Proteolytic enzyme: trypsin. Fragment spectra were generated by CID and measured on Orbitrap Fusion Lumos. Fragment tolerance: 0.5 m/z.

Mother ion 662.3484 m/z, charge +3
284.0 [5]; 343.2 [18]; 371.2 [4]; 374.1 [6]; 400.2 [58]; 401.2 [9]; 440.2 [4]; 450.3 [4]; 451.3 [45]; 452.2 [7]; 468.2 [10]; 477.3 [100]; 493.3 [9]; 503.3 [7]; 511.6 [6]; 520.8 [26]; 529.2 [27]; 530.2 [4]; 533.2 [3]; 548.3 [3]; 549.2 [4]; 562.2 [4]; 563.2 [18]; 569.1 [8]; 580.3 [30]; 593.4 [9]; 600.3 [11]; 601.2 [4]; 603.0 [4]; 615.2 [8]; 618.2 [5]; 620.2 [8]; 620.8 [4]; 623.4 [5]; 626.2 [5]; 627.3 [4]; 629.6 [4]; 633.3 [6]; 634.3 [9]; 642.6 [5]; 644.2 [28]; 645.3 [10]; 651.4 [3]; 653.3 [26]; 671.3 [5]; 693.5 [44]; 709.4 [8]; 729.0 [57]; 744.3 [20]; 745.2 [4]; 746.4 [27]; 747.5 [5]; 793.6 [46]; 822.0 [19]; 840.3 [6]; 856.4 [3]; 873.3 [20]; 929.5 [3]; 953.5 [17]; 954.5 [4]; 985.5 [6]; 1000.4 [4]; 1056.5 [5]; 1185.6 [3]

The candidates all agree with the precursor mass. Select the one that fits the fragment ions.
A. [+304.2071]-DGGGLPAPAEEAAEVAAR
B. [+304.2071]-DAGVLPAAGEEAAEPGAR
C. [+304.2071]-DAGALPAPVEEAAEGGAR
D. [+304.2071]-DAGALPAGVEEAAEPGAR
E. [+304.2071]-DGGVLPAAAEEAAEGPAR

Answer: E
A count of matched b and y ions gives 1 for A, 10 for B, 3 for C, 10 for D and 14 for E.

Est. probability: 0.99
Fragment matches:
343.2	y3
400.2	y4
600.3	y6
671.3	y7
929.5	y9
1000.4	y10
477.3	b2
633.3	b4
985.5	b8
493.3	b8++
1056.5	b9
1185.6	b10
593.4	b10++
693.5	b12++
729.0	b13++
793.6	b14++
822.0	b15++
653.3	y7-H2O
529.2	y5 or b9++
563.2	y12-NH3++ or y12-H2O++
401.2	y4 iso1
601.2	y6 iso1